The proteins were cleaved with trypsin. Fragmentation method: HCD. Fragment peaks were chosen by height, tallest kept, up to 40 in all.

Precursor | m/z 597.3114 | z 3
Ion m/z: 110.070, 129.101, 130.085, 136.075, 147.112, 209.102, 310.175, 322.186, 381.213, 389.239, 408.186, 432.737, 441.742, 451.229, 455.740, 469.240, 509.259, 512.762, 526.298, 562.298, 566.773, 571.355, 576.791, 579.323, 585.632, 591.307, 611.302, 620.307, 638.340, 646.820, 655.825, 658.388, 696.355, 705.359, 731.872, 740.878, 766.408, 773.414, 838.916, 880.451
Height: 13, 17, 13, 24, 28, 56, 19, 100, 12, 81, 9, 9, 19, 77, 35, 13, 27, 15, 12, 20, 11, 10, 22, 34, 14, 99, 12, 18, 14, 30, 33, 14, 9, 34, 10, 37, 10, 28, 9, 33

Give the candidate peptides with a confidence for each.
RTLTVSN[Deamidated]HNQSAVAYK
Match probability: 0.99
Could also be: none found

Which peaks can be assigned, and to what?
147.112: y1+ +K, 310.175: y2+ +Y, 381.213: y3+ +A, 766.408: y7+, 880.451: y8+ +N, 509.259: y9++ +H, 566.773: y10++ +N[Deamidated], 571.355: b5+, 658.388: b6+ +S, 773.414: b7+ +N[Deamidated], 455.740: b8++ +H, 512.762: b9++ +N, 576.791: b10++ +Q, 620.307: b11++ +S, 655.825: b12++ +A, 705.359: b13++ +V, 740.878: b14++ +A, 129.101: y1-H2O+, 130.085: y1-NH3+, 611.302: b11-H2O++, 646.820: b12-H2O++, 696.355: b13-H2O++, 731.872: b14-H2O++, 591.307: precursor-H2O+++, 110.070: Imm-H, 136.075: Imm-Y

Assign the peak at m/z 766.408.
The peak at m/z 766.408 comes from y7+, that is, the last 7 residues (QSAVAYK), charge 1+.

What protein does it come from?
Vesicle-associated membrane protein-associated protein B (Rt10032_c13g5043, A0A511KMB9, Rhodotorula toruloides), residues 54 to 69 (other genes whose proteins hold it: 2).